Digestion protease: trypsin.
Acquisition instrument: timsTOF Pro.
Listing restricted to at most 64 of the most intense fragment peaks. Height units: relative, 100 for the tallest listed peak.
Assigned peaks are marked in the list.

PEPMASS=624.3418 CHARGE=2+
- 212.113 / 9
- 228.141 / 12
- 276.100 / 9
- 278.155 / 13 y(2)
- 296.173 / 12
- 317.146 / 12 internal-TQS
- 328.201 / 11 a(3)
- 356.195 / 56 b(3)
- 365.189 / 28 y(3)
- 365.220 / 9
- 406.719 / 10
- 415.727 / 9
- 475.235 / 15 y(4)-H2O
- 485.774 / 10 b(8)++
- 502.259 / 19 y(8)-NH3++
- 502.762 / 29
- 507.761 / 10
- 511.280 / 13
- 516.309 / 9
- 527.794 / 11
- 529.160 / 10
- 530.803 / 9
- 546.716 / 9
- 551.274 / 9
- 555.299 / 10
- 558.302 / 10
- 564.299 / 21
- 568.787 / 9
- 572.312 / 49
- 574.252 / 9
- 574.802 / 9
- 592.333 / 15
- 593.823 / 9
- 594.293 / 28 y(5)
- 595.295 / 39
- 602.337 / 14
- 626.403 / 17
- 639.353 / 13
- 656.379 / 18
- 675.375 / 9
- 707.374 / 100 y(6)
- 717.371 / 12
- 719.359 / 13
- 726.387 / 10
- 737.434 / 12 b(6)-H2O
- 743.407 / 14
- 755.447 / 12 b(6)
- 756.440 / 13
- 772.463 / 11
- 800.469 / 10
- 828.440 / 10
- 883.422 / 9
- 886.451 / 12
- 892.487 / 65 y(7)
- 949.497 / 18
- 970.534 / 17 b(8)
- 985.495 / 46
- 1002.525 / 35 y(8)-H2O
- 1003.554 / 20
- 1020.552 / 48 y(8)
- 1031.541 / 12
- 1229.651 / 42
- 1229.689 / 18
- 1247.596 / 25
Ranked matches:
  NIQK(+57.02)ITQSMK: 90%
PTMs: carbamidomethylation on K4
Molecular formula: C52H94N16O17S
Calculated monoisotopic mass: 1246.6704 Da
Share of listed intensity explained: 40%
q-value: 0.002
Neutral mass: 1246.669 Da